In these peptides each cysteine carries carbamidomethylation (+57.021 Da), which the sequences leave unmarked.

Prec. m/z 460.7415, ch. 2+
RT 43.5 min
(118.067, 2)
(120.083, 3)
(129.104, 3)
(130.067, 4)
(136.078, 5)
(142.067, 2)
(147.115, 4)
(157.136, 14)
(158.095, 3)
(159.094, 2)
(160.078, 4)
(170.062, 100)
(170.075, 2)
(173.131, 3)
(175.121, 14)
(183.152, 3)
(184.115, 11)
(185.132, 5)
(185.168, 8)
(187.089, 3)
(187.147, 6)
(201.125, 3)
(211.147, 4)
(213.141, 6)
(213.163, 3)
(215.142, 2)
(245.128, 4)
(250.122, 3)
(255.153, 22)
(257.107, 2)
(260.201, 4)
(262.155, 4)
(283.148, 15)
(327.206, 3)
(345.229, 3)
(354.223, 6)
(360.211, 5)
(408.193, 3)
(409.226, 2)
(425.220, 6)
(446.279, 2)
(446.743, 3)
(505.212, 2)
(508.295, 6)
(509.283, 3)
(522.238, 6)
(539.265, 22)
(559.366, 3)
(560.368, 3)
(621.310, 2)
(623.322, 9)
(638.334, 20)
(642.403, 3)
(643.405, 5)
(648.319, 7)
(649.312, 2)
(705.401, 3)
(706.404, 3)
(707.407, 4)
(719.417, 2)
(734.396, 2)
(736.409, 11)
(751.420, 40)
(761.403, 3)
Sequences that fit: no confident match

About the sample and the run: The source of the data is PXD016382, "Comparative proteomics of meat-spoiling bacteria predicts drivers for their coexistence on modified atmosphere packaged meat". Recorded for this sample: material: bacterial cells; medium: meat simulation medium; time: exponential growth phase. Proteolytic enzyme: trypsin. For these measurements the instrument was Q Exactive HF-X and fragmentation was done by HCD.